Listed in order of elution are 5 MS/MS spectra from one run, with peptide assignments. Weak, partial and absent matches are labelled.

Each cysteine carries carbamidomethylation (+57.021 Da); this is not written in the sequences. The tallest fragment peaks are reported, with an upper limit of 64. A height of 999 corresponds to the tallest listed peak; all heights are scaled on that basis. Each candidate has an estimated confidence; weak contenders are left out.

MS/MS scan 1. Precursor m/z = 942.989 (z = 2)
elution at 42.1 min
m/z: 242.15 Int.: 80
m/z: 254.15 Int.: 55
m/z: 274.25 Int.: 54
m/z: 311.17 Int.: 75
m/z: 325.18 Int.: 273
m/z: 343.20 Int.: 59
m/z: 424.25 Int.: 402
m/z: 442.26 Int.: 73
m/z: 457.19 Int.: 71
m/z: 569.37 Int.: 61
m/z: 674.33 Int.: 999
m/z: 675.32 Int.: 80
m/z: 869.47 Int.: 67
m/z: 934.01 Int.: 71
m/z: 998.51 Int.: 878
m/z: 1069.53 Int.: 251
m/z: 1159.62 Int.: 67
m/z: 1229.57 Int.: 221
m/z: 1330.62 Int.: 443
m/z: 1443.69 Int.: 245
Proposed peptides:
1. AGLTVITCAPQVPCGAAAK (prob. 90%)
Explained peaks:
m/z: 242.15 Int.: 80 b3
m/z: 254.15 Int.: 55 n/a
m/z: 274.25 Int.: 54 n/a
m/z: 311.17 Int.: 75 n/a
m/z: 325.18 Int.: 273 b4-H2O
m/z: 343.20 Int.: 59 b4
m/z: 424.25 Int.: 402 b5-H2O
m/z: 442.26 Int.: 73 b5
m/z: 457.19 Int.: 71 internal-CAPQ
m/z: 569.37 Int.: 61 n/a
m/z: 674.33 Int.: 999 y7
m/z: 675.32 Int.: 80 n/a
m/z: 869.47 Int.: 67 b9-H2O
m/z: 934.01 Int.: 71 n/a
m/z: 998.51 Int.: 878 y10
m/z: 1069.53 Int.: 251 y11
m/z: 1159.62 Int.: 67 n/a
m/z: 1229.57 Int.: 221 y12
m/z: 1330.62 Int.: 443 y13
m/z: 1443.69 Int.: 245 y14

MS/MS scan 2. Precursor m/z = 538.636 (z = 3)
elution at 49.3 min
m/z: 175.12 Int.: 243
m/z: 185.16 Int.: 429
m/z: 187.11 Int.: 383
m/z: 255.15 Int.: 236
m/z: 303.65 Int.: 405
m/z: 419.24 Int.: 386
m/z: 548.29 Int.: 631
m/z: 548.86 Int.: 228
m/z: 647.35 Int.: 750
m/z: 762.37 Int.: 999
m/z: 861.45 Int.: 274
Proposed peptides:
1. IVSVTGPVVDVEFPR (prob. 90%)
Explained peaks:
m/z: 175.12 Int.: 243 y1
m/z: 185.16 Int.: 429 a2
m/z: 187.11 Int.: 383 internal-VS
m/z: 255.15 Int.: 236 y2-NH3
m/z: 303.65 Int.: 405 n/a
m/z: 419.24 Int.: 386 y3
m/z: 548.29 Int.: 631 y4
m/z: 548.86 Int.: 228 n/a
m/z: 647.35 Int.: 750 y5
m/z: 762.37 Int.: 999 y6
m/z: 861.45 Int.: 274 y7

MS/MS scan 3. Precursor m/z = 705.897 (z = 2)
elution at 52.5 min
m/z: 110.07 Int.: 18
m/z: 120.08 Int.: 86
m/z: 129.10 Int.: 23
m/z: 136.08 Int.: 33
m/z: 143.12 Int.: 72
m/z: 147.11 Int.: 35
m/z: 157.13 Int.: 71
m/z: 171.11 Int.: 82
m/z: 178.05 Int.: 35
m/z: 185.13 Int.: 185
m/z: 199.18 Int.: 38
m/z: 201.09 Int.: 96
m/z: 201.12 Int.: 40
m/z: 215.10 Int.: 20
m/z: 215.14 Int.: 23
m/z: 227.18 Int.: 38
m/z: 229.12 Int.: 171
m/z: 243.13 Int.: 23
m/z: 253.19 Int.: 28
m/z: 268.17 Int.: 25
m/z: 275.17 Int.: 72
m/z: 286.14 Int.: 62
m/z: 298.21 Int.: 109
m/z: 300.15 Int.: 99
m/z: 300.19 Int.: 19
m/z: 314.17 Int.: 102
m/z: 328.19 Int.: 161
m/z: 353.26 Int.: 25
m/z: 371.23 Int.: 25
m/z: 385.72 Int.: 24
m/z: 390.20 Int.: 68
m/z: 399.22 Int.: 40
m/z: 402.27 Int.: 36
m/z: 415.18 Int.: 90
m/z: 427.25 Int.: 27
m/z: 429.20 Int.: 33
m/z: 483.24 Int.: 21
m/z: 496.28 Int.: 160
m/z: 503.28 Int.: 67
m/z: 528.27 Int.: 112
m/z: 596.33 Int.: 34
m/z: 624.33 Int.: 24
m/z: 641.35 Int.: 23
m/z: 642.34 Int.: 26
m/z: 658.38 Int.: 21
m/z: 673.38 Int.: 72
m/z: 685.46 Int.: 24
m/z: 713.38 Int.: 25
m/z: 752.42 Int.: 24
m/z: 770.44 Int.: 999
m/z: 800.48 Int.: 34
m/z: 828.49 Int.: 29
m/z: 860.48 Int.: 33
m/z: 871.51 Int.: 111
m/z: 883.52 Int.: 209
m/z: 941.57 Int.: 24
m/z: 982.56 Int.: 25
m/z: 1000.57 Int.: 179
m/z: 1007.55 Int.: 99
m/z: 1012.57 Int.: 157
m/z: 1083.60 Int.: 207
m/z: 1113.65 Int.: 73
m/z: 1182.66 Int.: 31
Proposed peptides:
1. LDVAELPGLLDGAK (prob. 99%)
Explained peaks:
m/z: 110.07 Int.: 18 n/a
m/z: 120.08 Int.: 86 n/a
m/z: 129.10 Int.: 23 y1-H2O
m/z: 136.08 Int.: 33 n/a
m/z: 143.12 Int.: 72 internal-VA-CO
m/z: 147.11 Int.: 35 y1
m/z: 157.13 Int.: 71 n/a
m/z: 171.11 Int.: 82 internal-VA
m/z: 178.05 Int.: 35 n/a
m/z: 185.13 Int.: 185 n/a
m/z: 199.18 Int.: 38 internal-LL-CO
m/z: 201.09 Int.: 96 internal-AE
m/z: 201.12 Int.: 40 a2
m/z: 215.10 Int.: 20 internal-DV
m/z: 215.14 Int.: 23 internal-EL-CO
m/z: 227.18 Int.: 38 internal-LL
m/z: 229.12 Int.: 171 b2
m/z: 243.13 Int.: 23 internal-EL
m/z: 253.19 Int.: 28 n/a
m/z: 268.17 Int.: 25 internal-LPG
m/z: 275.17 Int.: 72 y3
m/z: 286.14 Int.: 62 internal-DVA
m/z: 298.21 Int.: 109 n/a
m/z: 300.15 Int.: 99 internal-VAE
m/z: 300.19 Int.: 19 a3
m/z: 314.17 Int.: 102 internal-AEL
m/z: 328.19 Int.: 161 b3
m/z: 353.26 Int.: 25 n/a
m/z: 371.23 Int.: 25 a4
m/z: 385.72 Int.: 24 y8++
m/z: 390.20 Int.: 68 y4
m/z: 399.22 Int.: 40 b4
m/z: 402.27 Int.: 36 n/a
m/z: 415.18 Int.: 90 internal-DVAE
m/z: 427.25 Int.: 27 n/a
m/z: 429.20 Int.: 33 n/a
m/z: 483.24 Int.: 21 n/a
m/z: 496.28 Int.: 160 internal-PGLLD
m/z: 503.28 Int.: 67 y5
m/z: 528.27 Int.: 112 b5
m/z: 596.33 Int.: 34 n/a
m/z: 624.33 Int.: 24 n/a
m/z: 641.35 Int.: 23 b6
m/z: 642.34 Int.: 26 n/a
m/z: 658.38 Int.: 21 n/a
m/z: 673.38 Int.: 72 y7
m/z: 685.46 Int.: 24 n/a
m/z: 713.38 Int.: 25 n/a
m/z: 752.42 Int.: 24 y8-H2O
m/z: 770.44 Int.: 999 y8
m/z: 800.48 Int.: 34 n/a
m/z: 828.49 Int.: 29 n/a
m/z: 860.48 Int.: 33 n/a
m/z: 871.51 Int.: 111 n/a
m/z: 883.52 Int.: 209 y9
m/z: 941.57 Int.: 24 n/a
m/z: 982.56 Int.: 25 n/a
m/z: 1000.57 Int.: 179 n/a
m/z: 1007.55 Int.: 99 n/a
m/z: 1012.57 Int.: 157 y10
m/z: 1083.60 Int.: 207 y11
m/z: 1113.65 Int.: 73 n/a
m/z: 1182.66 Int.: 31 y12
Probably co-isolated: IALLEADVALGVVK/2 at m/z 705.93, with b2 185.13, b3 298.21, y4 402.27, y7 685.46, y8 800.48, y10 1000.57, y11 1113.65

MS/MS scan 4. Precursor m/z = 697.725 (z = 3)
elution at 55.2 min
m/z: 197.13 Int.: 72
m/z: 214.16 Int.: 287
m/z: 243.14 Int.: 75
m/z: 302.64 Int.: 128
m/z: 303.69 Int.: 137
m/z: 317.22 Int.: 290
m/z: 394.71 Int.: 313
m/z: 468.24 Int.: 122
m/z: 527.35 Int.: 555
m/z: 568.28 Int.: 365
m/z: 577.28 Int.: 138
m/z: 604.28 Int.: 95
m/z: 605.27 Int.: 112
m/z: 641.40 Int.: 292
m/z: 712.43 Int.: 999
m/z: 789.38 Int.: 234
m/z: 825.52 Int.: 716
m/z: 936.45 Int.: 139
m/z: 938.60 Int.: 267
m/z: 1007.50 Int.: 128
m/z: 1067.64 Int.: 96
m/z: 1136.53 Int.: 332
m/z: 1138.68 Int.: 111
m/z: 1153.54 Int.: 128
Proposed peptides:
1. QLDGAHIAFAELLANPIGLK (prob. 90%)
Explained peaks:
m/z: 197.13 Int.: 72 n/a
m/z: 214.16 Int.: 287 a2
m/z: 243.14 Int.: 75 internal-EL
m/z: 302.64 Int.: 128 b6-H2O++
m/z: 303.69 Int.: 137 n/a
m/z: 317.22 Int.: 290 y3
m/z: 394.71 Int.: 313 b8-H2O++
m/z: 468.24 Int.: 122 b9-H2O++
m/z: 527.35 Int.: 555 y5
m/z: 568.28 Int.: 365 b11-H2O++
m/z: 577.28 Int.: 138 b11++
m/z: 604.28 Int.: 95 b6-H2O
m/z: 605.27 Int.: 112 b6-NH3
m/z: 641.40 Int.: 292 y6
m/z: 712.43 Int.: 999 y7
m/z: 789.38 Int.: 234 b8-NH3
m/z: 825.52 Int.: 716 y8
m/z: 936.45 Int.: 139 b9-NH3
m/z: 938.60 Int.: 267 y9
m/z: 1007.50 Int.: 128 b10-NH3
m/z: 1067.64 Int.: 96 y10
m/z: 1136.53 Int.: 332 b11-NH3
m/z: 1138.68 Int.: 111 y11
m/z: 1153.54 Int.: 128 n/a

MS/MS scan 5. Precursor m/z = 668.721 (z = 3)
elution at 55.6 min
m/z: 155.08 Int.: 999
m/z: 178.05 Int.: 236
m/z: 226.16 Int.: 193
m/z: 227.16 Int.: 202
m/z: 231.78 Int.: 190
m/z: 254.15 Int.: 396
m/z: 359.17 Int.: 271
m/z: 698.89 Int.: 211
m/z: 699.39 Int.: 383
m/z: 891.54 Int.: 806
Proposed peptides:
1. GPVLGIAPFNFPLNLVAHK (prob. 60%)
Explained peaks:
m/z: 155.08 Int.: 999 b2
m/z: 178.05 Int.: 236 n/a
m/z: 226.16 Int.: 193 a3
m/z: 227.16 Int.: 202 n/a
m/z: 231.78 Int.: 190 n/a
m/z: 254.15 Int.: 396 b3
m/z: 359.17 Int.: 271 internal-PFN
m/z: 698.89 Int.: 211 y12++
m/z: 699.39 Int.: 383 n/a
m/z: 891.54 Int.: 806 y8

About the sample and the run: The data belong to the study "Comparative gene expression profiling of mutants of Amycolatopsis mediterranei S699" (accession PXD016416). The sample originates from Amycolatopsis mediterranei S699. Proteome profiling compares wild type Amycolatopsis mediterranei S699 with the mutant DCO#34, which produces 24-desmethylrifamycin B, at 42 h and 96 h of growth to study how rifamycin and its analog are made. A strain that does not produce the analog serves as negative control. Sample details: material: cells. Proteins were subjected to digestion with trypsin. Measurements were performed with Q Exactive as the instrument.